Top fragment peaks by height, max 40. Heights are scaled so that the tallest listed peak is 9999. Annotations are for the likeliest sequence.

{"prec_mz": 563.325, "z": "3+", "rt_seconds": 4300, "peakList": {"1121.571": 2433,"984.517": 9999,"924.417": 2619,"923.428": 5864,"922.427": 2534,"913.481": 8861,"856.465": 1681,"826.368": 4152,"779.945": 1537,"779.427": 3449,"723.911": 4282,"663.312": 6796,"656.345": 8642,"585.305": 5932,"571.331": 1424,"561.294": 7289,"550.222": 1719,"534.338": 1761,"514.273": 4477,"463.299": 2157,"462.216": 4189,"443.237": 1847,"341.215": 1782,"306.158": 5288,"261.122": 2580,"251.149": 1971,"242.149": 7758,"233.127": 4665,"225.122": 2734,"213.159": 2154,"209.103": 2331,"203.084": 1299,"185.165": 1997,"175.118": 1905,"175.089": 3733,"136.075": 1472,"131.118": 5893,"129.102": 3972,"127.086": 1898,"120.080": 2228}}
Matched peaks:
m/z 984.517: y11
m/z 913.481: y10
m/z 656.345: y7
m/z 242.149: b2
m/z 561.294: y12++
m/z 585.305: y6
m/z 514.273: y5
m/z 723.911: y15++
m/z 779.427: y16-NH3++
m/z 225.122: b2-NH3
m/z 1121.571: y12
m/z 209.103: HA internal
m/z 463.299: VILH internal
m/z 213.159: VI internal
m/z 185.165: VI-CO internal
m/z 251.149: LH internal
m/z 175.118: y1
m/z 443.237: y4
m/z 341.215: b3
m/z 856.465: y9
Leading candidate: LQVILHAGSIAAANGPR
Confidence in the match: 0.99
Molecular formula: C74H126N24O21; Theoretical neutral mass: 1686.9529 Da; Intensity explained: 56%; From protein: Oxidoreductase (BATR1942_14725, A0ABM5M1E2); Protein positions: 220-236; Organism: Bacillus atrophaeus; Measured neutral mass: 1686.953 Da; Order not shown by the fragments: L1-Q2, S9-I10, N14-P16

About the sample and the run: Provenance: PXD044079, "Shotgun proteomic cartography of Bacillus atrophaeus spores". The sample under study is from Bacillus atrophaeus ATCC 9372. Conditions of this sample: strain: ATCC 9372; material: spores; extract: SDS-PAGE single band, trypsin digest. Digestion of the proteins employed trypsin. MS instrument: Q Exactive HF.